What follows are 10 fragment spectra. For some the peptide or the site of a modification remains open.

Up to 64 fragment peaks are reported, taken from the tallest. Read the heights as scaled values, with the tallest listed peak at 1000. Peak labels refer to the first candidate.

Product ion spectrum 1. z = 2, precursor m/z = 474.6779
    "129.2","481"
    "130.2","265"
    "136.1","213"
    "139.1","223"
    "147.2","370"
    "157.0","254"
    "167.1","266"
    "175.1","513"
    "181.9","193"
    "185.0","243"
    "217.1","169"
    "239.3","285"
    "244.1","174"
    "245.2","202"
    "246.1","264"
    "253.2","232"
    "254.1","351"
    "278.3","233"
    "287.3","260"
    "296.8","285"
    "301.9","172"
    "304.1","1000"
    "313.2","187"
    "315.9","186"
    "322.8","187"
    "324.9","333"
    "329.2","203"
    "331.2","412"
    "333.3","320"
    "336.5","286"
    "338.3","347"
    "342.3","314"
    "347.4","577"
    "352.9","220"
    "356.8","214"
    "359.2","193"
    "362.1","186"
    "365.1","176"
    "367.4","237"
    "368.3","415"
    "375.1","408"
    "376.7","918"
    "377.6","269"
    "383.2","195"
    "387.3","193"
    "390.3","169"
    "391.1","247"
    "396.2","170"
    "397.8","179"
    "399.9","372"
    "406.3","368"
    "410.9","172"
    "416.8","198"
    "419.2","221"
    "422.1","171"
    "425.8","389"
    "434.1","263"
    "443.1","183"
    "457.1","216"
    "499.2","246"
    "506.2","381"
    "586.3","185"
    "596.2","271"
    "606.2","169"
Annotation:
- y1-H2O, 129.2
- y1, 147.2
- b2-H3PO4, 167.1
- b3-H3PO4, 254.1
- y3, 331.2
- p-H3PO4++, 425.8
- y6-H3PO4, 586.3
Shortlist:
1) S[Phospho]PSVS[Phospho]PSK: fairly high
Observed mass: 947.341 Da
Order not shown by the fragments: S1-S5, P6-S7

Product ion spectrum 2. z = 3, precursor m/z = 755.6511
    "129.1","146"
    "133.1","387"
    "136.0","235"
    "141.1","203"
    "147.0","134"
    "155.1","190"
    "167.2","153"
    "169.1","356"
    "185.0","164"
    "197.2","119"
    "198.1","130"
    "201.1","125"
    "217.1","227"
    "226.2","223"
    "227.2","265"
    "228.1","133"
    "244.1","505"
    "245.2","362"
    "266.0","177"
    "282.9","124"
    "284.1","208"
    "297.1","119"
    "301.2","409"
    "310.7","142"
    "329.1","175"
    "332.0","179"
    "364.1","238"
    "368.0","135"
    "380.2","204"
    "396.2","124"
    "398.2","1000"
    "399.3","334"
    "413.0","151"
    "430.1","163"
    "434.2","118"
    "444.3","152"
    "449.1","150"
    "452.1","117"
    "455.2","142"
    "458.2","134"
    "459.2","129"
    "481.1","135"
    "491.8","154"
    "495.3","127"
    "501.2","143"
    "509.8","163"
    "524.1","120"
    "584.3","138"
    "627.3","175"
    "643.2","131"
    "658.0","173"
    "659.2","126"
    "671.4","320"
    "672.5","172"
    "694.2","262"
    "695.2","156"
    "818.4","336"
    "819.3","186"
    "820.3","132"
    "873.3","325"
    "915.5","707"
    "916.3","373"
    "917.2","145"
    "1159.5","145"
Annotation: nothing assigned
Shortlist: no reliable match
Observed mass: 2263.931 Da

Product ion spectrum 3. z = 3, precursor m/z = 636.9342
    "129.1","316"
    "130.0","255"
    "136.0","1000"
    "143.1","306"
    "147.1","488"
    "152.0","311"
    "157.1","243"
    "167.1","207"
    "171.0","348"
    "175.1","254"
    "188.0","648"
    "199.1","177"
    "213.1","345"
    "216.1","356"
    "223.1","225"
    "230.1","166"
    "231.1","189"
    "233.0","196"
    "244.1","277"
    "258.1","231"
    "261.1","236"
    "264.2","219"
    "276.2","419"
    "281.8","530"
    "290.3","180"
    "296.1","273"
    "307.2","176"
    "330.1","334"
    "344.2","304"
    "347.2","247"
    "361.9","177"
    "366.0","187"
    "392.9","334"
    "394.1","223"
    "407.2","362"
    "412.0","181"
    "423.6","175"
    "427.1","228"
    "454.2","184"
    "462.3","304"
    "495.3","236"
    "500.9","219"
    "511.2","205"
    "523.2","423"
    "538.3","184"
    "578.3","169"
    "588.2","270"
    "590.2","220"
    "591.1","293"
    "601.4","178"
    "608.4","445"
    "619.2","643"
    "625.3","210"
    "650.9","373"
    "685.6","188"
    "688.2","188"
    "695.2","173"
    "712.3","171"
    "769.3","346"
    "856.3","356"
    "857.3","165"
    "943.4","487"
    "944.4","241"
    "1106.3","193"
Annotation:
- y1-H2O, 129.1
- immonium Y, 136.0
- y1, 147.1
- a2, 188.0
- b2, 216.1
- b3-NH3, 296.1
- y3, 347.2
- y4, 462.3
- b5-H3PO4, 511.2
- b11-H2O++, 590.2
- b5-H2O, 591.1
- y5, 625.3
- y12++, 650.9
- b6-H2O, 688.2
- y6, 712.3
- y7, 769.3
- y8, 856.3
- y8 isotope, 857.3
- y9, 943.4
- y9 isotope, 944.4
Shortlist:
1) NTPES[Phospho]PPYSSGSYDSIK: high
Observed mass: 1907.781 Da
Order not shown by the fragments: N1-T2, P3-S5, P6-Y8, S15-I16

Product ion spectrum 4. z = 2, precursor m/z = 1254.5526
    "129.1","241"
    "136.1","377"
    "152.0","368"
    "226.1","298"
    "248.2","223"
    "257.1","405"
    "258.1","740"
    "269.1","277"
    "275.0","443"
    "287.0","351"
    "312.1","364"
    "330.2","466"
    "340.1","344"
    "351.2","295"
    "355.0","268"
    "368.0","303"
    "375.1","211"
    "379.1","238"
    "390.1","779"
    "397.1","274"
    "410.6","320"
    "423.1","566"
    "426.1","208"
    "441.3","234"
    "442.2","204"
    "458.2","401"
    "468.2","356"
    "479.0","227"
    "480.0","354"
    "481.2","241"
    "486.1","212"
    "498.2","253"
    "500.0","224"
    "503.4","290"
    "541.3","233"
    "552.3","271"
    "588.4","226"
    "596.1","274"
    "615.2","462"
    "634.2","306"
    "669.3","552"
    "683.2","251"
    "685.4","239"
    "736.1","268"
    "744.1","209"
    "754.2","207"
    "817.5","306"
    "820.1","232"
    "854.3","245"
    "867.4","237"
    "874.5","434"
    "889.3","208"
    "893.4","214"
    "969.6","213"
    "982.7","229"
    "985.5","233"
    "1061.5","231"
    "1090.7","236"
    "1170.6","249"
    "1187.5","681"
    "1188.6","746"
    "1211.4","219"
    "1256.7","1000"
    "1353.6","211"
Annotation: nothing assigned
Shortlist: unidentified
Observed mass: 2507.091 Da

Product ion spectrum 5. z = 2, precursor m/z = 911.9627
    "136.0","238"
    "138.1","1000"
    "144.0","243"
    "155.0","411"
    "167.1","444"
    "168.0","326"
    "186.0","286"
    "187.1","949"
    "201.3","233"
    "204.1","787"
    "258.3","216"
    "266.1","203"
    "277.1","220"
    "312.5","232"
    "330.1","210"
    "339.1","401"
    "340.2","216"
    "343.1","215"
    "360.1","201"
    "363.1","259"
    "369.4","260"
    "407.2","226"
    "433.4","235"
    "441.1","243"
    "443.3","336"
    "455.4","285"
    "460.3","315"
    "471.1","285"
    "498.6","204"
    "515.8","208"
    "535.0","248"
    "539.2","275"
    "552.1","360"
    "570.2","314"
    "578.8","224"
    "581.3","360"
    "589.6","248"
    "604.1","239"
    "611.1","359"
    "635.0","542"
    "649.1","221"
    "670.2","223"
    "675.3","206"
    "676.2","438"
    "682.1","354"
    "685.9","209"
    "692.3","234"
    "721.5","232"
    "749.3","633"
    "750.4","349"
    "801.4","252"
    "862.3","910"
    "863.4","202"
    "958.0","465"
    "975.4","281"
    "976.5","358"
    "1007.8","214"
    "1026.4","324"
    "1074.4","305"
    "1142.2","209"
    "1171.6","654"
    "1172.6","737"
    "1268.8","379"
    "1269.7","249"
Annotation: nothing assigned
Shortlist: unassigned
Observed mass: 1821.911 Da

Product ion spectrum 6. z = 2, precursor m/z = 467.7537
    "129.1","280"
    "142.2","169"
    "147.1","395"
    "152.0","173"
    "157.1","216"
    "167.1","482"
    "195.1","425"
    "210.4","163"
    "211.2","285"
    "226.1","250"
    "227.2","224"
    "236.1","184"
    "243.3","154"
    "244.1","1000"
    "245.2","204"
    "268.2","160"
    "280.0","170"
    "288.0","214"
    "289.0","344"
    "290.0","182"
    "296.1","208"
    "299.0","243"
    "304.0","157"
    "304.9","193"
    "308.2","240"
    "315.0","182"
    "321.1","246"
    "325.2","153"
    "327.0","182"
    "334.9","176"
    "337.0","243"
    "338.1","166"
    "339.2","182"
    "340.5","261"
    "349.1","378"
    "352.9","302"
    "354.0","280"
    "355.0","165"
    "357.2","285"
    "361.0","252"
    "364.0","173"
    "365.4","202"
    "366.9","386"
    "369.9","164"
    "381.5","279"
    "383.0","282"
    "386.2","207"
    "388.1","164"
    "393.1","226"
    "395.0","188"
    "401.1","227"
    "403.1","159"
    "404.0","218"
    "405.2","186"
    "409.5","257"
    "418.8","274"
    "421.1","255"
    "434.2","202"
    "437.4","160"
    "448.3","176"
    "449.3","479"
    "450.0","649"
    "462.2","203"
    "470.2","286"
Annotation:
- y1, 147.1
- b2-H3PO4, 157.1
- y2, 244.1
- y3, 357.2
- y4, 470.2
Shortlist:
1) SS[Phospho]PIILPK: medium
2) S[Phospho]SPIILPK: very low
Observed mass: 933.493 Da

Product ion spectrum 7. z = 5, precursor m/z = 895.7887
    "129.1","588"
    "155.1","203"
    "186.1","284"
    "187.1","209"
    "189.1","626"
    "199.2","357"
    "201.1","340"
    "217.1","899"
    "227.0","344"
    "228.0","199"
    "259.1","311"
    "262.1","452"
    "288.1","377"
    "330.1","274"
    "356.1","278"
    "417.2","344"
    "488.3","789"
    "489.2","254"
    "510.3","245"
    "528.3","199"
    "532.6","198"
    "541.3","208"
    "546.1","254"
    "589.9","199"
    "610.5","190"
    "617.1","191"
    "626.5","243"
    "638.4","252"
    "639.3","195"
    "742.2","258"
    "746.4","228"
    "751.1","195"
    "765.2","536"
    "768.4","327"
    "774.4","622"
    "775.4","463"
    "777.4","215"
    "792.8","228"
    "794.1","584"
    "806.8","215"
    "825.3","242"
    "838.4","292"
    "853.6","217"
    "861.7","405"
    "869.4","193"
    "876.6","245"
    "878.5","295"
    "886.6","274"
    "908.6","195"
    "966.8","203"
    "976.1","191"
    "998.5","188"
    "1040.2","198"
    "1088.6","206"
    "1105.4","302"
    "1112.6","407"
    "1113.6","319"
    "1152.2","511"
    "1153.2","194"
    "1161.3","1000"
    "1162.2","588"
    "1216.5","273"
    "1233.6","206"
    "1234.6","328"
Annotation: nothing assigned
Shortlist: unassigned
Observed mass: 4473.907 Da

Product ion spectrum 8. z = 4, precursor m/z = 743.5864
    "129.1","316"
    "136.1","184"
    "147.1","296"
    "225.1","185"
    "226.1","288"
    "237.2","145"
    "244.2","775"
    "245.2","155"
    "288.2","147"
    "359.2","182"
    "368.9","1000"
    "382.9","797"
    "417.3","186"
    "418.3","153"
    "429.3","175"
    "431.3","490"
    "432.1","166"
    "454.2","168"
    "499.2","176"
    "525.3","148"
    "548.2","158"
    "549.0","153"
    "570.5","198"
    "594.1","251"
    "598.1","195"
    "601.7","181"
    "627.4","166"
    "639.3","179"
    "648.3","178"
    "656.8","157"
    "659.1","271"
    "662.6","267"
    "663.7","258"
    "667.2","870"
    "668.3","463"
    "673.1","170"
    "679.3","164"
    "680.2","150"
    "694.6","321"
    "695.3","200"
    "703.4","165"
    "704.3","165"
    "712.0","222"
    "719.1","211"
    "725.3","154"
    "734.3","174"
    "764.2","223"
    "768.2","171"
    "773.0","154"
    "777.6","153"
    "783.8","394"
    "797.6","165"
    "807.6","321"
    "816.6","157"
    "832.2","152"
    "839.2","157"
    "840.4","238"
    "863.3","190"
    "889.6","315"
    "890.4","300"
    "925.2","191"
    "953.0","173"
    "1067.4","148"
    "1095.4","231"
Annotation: nothing assigned
Shortlist: no peptide assigned
Observed mass: 2970.316 Da

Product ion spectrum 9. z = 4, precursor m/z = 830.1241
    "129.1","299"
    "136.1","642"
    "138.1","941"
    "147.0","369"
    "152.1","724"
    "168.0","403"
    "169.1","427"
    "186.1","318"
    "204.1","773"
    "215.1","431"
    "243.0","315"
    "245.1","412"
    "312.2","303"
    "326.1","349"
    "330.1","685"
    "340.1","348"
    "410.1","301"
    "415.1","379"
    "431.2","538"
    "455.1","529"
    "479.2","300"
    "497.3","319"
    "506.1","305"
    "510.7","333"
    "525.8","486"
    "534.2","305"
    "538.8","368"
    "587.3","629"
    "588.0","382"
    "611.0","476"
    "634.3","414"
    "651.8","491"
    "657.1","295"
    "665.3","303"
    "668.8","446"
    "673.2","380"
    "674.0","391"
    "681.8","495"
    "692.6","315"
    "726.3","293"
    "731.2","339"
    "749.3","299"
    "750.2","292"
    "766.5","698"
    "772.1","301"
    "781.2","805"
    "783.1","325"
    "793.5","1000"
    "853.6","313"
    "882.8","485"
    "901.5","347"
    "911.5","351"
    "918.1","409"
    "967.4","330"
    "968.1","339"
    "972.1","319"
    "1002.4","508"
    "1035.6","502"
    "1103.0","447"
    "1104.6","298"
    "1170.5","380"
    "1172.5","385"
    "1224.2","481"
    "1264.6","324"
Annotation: nothing assigned
Shortlist: unidentified
Observed mass: 3316.467 Da

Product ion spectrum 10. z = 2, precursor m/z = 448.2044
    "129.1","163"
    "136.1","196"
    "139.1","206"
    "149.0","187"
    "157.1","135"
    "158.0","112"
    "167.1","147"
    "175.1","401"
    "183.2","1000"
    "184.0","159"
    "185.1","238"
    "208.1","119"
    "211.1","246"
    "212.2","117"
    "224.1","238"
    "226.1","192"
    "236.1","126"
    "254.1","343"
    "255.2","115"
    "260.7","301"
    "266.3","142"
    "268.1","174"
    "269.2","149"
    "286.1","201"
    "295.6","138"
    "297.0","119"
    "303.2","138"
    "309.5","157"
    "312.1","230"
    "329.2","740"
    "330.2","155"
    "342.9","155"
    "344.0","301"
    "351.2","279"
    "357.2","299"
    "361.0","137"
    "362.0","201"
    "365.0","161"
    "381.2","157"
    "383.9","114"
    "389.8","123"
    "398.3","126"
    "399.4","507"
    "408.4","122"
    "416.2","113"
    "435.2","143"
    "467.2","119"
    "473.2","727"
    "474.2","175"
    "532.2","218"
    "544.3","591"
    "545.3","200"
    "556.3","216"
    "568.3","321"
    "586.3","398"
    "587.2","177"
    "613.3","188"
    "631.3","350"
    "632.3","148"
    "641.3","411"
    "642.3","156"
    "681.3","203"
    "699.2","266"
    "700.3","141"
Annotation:
- y1-H2O, 157.1
- b2-H3PO4, 167.1
- y1, 175.1
- b3-H3PO4, 254.1
- y2, 303.2
- y3-H2O, 398.3
- p-H3PO4++, 399.4
- y3, 416.2
- y4, 473.2
- y4 isotope, 474.2
- y5, 544.3
- y5 isotope, 545.3
- y6, 631.3
- y6 isotope, 632.3
Shortlist:
1) S[Phospho]PSAGIQR: fairly high
Observed mass: 894.394 Da
Order not shown by the fragments: S1-P2

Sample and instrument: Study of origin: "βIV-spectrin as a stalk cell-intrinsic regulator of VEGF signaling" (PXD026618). Origin (species): Mus musculus. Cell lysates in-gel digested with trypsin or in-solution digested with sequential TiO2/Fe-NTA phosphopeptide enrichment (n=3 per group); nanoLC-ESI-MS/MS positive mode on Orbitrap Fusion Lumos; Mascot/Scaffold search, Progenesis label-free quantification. The mass spectrometer used for acquisition was Orbitrap Fusion Lumos. Fragment tolerance: 0.5 m/z.